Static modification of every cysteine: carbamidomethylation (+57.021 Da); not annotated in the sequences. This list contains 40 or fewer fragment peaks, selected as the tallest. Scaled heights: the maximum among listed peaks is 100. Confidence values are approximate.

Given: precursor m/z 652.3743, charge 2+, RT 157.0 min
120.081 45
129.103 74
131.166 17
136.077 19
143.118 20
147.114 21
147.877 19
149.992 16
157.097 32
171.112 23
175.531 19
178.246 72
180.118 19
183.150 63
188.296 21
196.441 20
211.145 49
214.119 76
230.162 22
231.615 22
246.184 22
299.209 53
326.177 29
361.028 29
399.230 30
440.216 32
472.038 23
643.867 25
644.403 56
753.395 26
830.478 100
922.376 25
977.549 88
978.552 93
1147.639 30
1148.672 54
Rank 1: GVGLFWGIDLVK (prob. 0.99)
Molecular formula: C64H98N14O15
Calculated mass: 1302.7336 Da
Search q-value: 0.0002
Source protein: Ethanolamine-phosphate phospho-lyase homolog 1 (eppl-1, P91408)
Residues: 390-401
Taxon: Caenorhabditis elegans
Observed mass: 1302.734 Da
Residues the ladder does not order: G1-V2, G7-L10
Peak labels:
830.48,y7
978.55,y8 M+1
977.55,y8
214.12,b3
129.10,a2
644.40,y6
120.08,Imm-F
157.10,b2
1147.64,y10
643.87,precursor-NH3^2+
171.11,internal-GL
246.18,y2
147.11,y1
143.12,internal-GL-CO

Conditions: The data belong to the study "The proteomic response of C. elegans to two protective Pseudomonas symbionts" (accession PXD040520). Sample species: Caenorhabditis elegans. The sample: material: whole body; genotype: wild type; treatment: Pseudomonas lurida MYb11; time: 12 h post L4 (young adult); medium: peptone-free medium plates. Cleavage enzyme: trypsin. The fragmentation method was HCD, and the measurements were made on Orbitrap Fusion Lumos.